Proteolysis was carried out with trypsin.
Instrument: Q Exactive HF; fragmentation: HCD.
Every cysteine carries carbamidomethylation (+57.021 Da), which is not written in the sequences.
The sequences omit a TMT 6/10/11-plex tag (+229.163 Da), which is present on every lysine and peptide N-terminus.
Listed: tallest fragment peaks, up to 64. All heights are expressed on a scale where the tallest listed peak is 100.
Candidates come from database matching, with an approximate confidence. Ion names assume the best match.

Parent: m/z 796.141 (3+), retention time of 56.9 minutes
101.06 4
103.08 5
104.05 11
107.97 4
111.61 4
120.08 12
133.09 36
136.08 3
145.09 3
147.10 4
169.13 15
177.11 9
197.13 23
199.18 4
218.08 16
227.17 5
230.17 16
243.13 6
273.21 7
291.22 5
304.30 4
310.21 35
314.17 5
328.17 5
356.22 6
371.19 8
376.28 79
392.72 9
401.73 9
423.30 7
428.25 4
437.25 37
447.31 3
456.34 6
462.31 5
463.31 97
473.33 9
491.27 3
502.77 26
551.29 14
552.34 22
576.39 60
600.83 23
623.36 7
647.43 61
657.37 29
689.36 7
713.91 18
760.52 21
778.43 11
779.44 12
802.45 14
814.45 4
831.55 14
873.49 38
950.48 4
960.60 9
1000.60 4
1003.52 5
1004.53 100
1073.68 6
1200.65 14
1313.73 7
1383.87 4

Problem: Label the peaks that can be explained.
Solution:
376.28  y1 +K
463.31  y2 +S
576.39  y3 +L
647.43  y4 +A
760.52  y5 +L
831.55  y6 +A
960.60  y7 +E
1073.68  y8 +L
491.27  b3 +SSS
689.36  b5 +PT
802.45  b6 +I
873.49  b7 +A
1004.53  b8 +M
1200.65  b10 +PV
1313.73  b11 +L
169.13  int(PV-CO)
197.13  int(PV)
199.18  int(LL-CO)
227.17  int(LL)
243.13  int(LE)
310.21  int(PVL)
314.17  int(LEA)
328.17  int(MPV)
356.22  int(LLE)
423.30  int(PVLL)
552.34  int(PVLLE)
104.05  Imm-M
230.17  whole tag

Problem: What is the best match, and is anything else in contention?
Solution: SSSPTIAMPVLLEALALSK, 99%

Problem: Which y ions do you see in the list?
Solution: y1, y2, y3, y4, y5, y6, y7 and y8.

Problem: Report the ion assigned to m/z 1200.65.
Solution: m/z 1200.65: b10, the first 10 residues (SSSPTIAMPV), charge 1+.

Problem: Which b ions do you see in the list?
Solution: b3, b5, b6, b7, b8, b10 and b11.

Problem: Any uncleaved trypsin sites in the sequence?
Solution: Zero.